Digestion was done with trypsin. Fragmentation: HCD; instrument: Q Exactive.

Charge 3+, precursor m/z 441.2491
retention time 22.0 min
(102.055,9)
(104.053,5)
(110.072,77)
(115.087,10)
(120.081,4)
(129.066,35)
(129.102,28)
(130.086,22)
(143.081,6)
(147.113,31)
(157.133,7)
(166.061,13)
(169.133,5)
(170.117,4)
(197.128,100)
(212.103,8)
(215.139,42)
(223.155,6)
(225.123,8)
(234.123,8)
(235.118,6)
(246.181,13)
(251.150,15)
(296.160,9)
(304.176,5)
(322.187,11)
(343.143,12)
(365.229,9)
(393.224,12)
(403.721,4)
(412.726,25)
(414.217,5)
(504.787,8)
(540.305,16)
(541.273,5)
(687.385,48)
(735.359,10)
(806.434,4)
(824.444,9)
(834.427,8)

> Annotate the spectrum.
ion	m/z
a1	102.055
Imm-M	104.053
Imm-H	110.072
int(AA-CO)	115.087
y1-H2O	129.102
y1-NH3	130.086
int(AA)	143.081
y1	147.113
int(PN)	212.103
a2	215.139
int(IH-CO)	223.155
b2-H2O	225.123
int(HP)	235.118
y2	246.181
int(IH)	251.150
b3-H2O	296.160
int(AIH)	322.187
int(PNM)	343.143
int(AAIH)	393.224
y7²⁺	412.726
y9²⁺	504.787
y10²⁺	540.305
y6	687.385
y7	824.444

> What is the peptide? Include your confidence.
EIAAIHPNMVVK
Certainty: 99%